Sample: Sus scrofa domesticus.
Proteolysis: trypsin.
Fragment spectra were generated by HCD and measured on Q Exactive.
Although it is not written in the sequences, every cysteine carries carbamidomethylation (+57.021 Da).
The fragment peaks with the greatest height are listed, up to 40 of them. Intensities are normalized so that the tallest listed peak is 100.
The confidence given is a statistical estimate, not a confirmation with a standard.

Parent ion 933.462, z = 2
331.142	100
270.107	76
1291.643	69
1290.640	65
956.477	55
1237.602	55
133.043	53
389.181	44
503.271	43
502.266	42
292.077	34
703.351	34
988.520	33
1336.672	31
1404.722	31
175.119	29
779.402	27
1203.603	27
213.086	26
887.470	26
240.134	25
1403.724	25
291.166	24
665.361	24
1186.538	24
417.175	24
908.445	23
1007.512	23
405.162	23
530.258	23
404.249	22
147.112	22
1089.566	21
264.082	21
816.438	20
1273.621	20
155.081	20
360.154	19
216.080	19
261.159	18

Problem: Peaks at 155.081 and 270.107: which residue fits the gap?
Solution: Observed 115.026, residue mass 115.027, matched to aspartate (D).

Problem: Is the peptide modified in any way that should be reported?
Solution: No reportable modification.

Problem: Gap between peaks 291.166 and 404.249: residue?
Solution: Delta = 113.083; match: leucine or isoleucine (L/I) (residue mass 113.084).

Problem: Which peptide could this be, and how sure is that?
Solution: GPDFLVTEVENGGFLGSK 90%

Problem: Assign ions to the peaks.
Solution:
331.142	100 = unassigned
270.107	76 = b_3
1291.643	69 = unassigned
1290.640	65 = unassigned
956.477	55 = unassigned
1237.602	55 = y_12
133.043	53 = unassigned
389.181	44 = a_4
503.271	43 = unassigned
502.266	42 = a_5
292.077	34 = unassigned
703.351	34 = unassigned
988.520	33 = unassigned
1336.672	31 = y_13
1404.722	31 = unassigned
175.119	29 = unassigned
779.402	27 = y_8
1203.603	27 = unassigned
213.086	26 = unassigned
887.470	26 = unassigned
240.134	25 = unassigned
1403.724	25 = unassigned
291.166	24 = y_3
665.361	24 = y_7
1186.538	24 = unassigned
417.175	24 = b_4
908.445	23 = y_9
1007.512	23 = y_10
405.162	23 = unassigned
530.258	23 = b_5
404.249	22 = y_4
147.112	22 = y_1
1089.566	21 = unassigned
264.082	21 = unassigned
816.438	20 = unassigned
1273.621	20 = unassigned
155.081	20 = b_2
360.154	19 = int. PDF
216.080	19 = unassigned
261.159	18 = unassigned
Probably mixed in: AVCMLSNTTAIAEAWAR (2+), giving 175.119 y_1 | 331.142 b_3 | 503.271 y_4 | 703.351 y_6 | 816.438 y_7 | 887.470 y_8 | 988.520 y_9 | 1089.566 y_10 | 1203.603 y_11 | 1290.640 y_12 | 1403.724 y_13